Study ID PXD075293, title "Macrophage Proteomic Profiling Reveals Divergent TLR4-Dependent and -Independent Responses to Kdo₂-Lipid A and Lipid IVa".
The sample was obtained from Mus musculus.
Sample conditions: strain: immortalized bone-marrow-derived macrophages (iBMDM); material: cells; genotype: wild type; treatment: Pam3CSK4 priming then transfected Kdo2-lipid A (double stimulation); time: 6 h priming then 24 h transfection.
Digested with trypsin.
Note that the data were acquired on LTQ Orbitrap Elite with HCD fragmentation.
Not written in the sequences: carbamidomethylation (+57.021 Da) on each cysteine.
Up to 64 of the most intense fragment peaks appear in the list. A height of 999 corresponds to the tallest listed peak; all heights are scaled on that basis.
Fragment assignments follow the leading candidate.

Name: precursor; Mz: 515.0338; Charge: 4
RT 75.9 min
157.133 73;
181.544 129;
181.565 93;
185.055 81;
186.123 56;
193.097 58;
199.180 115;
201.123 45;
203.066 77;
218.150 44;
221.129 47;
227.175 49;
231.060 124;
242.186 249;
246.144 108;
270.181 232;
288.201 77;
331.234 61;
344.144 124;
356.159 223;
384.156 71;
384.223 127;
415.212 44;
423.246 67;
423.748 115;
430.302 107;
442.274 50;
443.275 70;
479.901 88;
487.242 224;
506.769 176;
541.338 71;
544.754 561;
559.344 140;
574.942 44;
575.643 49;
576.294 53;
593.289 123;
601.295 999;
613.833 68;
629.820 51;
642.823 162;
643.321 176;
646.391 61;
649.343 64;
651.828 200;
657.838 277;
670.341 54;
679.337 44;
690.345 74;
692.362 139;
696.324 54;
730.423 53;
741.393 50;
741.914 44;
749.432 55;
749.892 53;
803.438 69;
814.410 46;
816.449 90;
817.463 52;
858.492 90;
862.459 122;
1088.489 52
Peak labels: 218.150 -> y2 +AK, 331.234 -> y3 +L, 430.302 -> y4 +V, 559.344 -> y5 +E, 651.828 -> b11^2+, 749.892 -> b13^2+ +PV, 814.410 -> b14^2+ +E, 576.294 -> b15^3+ +V, 201.123 -> y2-17, 541.338 -> y5-18, 593.289 -> b10-18^2+, 642.823 -> b11-18^2+, 643.321 -> b11-17^2+
Proposed sequence: KTM[Oxidation]QALEFHTVPVEVLAK 0.90
PTMs: oxidation on M3
Molecular formula: C93H153N23O27S
Monoisotopic mass: 2056.1027 Da
Mass error: +1.6 ppm
Explained intensity: 17%
From protein: Galectin-3-binding protein (Lgals3bp, Q07797)
Location: 376-393
Residues whose order the peaks leave open: K1-V11, P12-V13, A17-K18